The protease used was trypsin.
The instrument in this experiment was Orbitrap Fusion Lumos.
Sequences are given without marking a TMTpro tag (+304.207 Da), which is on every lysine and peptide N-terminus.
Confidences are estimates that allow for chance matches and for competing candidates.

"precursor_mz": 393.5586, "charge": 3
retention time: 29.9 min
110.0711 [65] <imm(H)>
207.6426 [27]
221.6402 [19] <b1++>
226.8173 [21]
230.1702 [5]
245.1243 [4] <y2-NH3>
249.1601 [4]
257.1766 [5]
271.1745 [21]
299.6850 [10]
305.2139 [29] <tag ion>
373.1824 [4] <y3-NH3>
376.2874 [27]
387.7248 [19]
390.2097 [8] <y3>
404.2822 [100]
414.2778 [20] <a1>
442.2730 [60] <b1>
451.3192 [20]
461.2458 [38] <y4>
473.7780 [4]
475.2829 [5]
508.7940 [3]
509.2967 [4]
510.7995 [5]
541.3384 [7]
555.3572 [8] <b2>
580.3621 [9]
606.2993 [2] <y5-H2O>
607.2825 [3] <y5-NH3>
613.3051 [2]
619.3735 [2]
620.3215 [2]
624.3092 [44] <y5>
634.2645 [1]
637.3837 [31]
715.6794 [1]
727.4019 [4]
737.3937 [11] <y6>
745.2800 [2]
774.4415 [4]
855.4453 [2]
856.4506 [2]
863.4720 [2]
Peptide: HLYAQSR, probability 0.95
Formula: C46[13C]7H84N14[15N]2O14; Precursor error: +1.0 ppm; Matched intensity: 47%; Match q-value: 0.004; Neutral mass: 1177.654 Da; Order taken from the database: Q5-R7